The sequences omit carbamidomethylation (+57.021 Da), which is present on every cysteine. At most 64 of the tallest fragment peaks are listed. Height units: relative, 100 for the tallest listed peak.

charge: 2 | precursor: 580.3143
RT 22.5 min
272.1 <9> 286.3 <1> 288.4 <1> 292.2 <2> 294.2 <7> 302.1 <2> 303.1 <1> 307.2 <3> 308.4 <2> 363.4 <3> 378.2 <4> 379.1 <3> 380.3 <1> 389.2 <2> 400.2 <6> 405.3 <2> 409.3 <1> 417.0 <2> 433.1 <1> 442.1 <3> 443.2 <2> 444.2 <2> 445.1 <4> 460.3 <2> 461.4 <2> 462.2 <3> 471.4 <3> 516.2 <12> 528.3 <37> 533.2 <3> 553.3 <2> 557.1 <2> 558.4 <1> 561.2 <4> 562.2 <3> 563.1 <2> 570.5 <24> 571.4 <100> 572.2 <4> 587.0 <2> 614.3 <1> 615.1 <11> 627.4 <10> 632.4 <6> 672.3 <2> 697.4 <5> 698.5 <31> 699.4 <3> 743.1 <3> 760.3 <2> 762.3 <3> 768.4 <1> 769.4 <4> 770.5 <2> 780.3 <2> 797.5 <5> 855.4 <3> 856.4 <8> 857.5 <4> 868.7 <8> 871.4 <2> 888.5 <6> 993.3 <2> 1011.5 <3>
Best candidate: QYAVAVGAQPR - 99%
Formula: C51H82N16O15 | Explained intensity: 66% | Cleavages seen: 8 of 10 | Residues whose order the peaks leave open: Q1-Y2, P10-R11
Peak annotations: 272.1 [y2]; 292.2 [b2]; 363.4 [b3]; 400.2 [y3]; 445.1 [b4-NH3]; 462.2 [b4]; 471.4 [y4]; 516.2 [b5-NH3 or y10(2+)]; 528.3 [y5]; 533.2 [b5]; 571.4 [prec-H2O(2+)]; 615.1 [b6-NH3]; 627.4 [y6]; 632.4 [b6]; 672.3 [b7-NH3]; 698.5 [y7]; 699.4 [y7 13C]; 797.5 [y8]; 868.7 [y9]; 871.4 [b9-NH3]; 888.5 [b9]

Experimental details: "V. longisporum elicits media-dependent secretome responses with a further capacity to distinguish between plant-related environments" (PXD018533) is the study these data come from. Sample: Verticillium longisporum. Recorded for this sample: strain: Vl43; material: culture supernatant (exoproteome); medium: simulated xylem medium; time: 4 days in test medium after 4 days pre-culture. Digested with trypsin. Tandem mass spectra were obtained on LTQ Orbitrap Velos by means of CID fragmentation. Expect fragment mass errors of up to 0.5 m/z.